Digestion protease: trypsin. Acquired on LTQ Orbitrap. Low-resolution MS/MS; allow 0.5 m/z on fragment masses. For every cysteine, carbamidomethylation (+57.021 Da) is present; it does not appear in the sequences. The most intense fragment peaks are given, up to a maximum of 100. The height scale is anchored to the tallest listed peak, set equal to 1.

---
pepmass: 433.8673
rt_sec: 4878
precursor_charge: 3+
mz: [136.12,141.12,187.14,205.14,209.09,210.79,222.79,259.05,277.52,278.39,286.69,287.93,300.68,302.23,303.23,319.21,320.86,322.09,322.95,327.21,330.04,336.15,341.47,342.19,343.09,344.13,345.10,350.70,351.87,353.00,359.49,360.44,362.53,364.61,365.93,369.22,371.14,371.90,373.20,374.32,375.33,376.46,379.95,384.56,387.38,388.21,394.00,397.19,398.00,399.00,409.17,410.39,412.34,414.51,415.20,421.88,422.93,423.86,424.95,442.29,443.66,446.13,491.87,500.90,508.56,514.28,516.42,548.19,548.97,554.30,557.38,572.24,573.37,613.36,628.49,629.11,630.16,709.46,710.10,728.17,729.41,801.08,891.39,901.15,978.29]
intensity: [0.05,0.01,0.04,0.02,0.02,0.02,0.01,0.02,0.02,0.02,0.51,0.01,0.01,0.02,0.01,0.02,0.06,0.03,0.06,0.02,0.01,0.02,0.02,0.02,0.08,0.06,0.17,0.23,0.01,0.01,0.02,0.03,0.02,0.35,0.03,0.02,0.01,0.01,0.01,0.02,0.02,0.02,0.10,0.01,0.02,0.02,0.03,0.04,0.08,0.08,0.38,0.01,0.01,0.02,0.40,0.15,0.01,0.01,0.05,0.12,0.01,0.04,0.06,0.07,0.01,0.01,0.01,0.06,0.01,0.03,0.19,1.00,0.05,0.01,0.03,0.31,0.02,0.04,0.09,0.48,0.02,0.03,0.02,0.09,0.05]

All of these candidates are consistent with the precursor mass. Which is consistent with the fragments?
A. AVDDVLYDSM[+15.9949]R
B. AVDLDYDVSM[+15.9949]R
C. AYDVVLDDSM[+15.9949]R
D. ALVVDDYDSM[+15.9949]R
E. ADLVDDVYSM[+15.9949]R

E (ADLVDDVYSM[+15.9949]R). Matched b and y ion counts: 7 for A, 10 for B, 7 for C, 8 for D and 17 for E.

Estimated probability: 0.99
Labelled peaks: y3 +SM[+15.9949]R (409.17), y3^2+ (205.14), y4 +Y (572.24), y4^2+ (286.69), y7 +DDV (901.15), y8^2+ +V (500.90), y9^2+ +L (557.38), b6 (629.11), b7 +V (728.17), b7^2+ (364.61), b8^2+ +Y (446.13), b9 +S (978.29), y7-H2O^2+ (442.29), b7-H2O (710.10), imm Y (136.12), y4 13C (573.37), b6 13C (630.16)